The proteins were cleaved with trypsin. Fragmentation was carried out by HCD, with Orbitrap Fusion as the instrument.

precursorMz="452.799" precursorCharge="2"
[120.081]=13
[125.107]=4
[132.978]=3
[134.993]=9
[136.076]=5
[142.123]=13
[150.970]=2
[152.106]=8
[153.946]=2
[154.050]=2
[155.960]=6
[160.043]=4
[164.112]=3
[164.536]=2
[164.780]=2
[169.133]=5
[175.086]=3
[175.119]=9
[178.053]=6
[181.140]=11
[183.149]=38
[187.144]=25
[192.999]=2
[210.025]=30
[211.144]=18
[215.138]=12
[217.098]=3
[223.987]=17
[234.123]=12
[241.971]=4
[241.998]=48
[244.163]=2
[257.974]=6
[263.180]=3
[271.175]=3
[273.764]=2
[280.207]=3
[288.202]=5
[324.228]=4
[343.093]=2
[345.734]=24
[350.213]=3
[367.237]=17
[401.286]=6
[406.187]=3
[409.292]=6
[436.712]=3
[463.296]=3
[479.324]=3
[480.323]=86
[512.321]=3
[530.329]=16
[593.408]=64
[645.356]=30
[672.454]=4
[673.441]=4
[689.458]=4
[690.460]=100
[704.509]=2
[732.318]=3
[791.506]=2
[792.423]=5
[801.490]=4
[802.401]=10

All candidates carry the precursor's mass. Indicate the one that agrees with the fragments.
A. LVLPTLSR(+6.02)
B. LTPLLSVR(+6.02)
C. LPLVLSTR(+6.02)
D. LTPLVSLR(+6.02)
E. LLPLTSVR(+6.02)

The answer is B. How many b and y ions match? 2 for A, 9 for B, 4 for C, 7 for D and 5 for E.

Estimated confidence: 0.99
Peak labels:
* 690.460 = y6
* 480.323 = y4
* 593.408 = y5
* 183.149 = internal PL-CO
* 187.144 = a2
* 345.734 = y6(2+)
* 211.144 = internal PL
* 367.237 = y3
* 215.138 = b2
* 181.140 = y1
* 288.202 = y5-H2O(2+)
* 324.228 = internal PLL
* 672.454 = y6-H2O
* 463.296 = y4-NH3
* 350.213 = y3-NH3
* 263.180 = y2-NH3
* 164.112 = y1-NH3
* 280.207 = y2
* 791.506 = y7